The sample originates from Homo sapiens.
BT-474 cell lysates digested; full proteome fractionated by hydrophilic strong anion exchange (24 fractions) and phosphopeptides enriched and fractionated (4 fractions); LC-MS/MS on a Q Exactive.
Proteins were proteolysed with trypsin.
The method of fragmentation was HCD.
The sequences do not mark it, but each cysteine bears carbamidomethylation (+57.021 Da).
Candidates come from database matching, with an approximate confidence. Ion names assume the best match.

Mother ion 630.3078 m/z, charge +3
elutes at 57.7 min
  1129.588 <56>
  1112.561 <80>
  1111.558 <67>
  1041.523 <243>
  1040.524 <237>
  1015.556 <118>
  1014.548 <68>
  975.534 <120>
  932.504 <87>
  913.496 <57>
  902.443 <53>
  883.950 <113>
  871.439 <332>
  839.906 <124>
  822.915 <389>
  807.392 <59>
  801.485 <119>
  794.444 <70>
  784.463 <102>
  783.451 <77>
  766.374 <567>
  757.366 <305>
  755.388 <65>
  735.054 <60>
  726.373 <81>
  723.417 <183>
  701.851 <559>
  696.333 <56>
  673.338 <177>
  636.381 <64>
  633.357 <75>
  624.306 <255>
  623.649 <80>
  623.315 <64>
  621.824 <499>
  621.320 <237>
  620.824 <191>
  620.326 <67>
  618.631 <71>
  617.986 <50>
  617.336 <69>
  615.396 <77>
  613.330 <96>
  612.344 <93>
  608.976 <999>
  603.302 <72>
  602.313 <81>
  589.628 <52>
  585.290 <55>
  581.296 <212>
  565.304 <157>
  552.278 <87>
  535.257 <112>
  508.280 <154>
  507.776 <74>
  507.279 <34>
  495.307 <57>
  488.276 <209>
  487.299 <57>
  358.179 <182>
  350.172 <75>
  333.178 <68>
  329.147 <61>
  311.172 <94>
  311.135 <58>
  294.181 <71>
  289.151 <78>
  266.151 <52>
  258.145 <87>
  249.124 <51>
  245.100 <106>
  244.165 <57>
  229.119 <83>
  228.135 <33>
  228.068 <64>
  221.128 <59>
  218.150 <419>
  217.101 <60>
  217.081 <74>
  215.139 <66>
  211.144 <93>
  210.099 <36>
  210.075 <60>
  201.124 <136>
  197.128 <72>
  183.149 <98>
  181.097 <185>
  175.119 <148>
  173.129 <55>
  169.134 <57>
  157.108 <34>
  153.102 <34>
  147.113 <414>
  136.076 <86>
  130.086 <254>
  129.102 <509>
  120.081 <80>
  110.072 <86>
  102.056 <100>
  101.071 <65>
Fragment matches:
m/z 608.976: precursor-CH4SO+++
m/z 766.374: y13++
m/z 701.851: y12++
m/z 129.102: y1-H2O
m/z 147.113: y1
m/z 822.915: y14++
m/z 871.439: y15++
m/z 757.366: y13-H2O++
m/z 624.306: precursor-H2O+++
m/z 130.086: y1-NH3
m/z 621.320: y10-NH3++
m/z 581.296: y15+++
m/z 620.824: y10-H2O++
m/z 181.097: b2-CH4SO
m/z 358.179: b3
m/z 673.338: y11++
m/z 565.304: y9++
m/z 508.280: y8++
m/z 1015.556: y8
m/z 102.056: immonium E
m/z 258.145: y2-H2O
m/z 120.081: immonium F
m/z 1112.561: y9-NH3
m/z 633.357: y5
m/z 294.181: b3-CH4SO
m/z 217.101: a2
m/z 807.392: b14++
m/z 1129.588: y9
Hits:
1) M[+15.9949]PIEGSENPERPFLEK 0.99
Chemical formula: C82H129N21O28S
Theoretical neutral mass: 1887.9037 Da
Mass error: -1.1 ppm
Bond coverage: 10 of 15
Protein: Cyclin-T1 (CCNT1, O60563)
Protein positions: 439-454
Taxon: Homo sapiens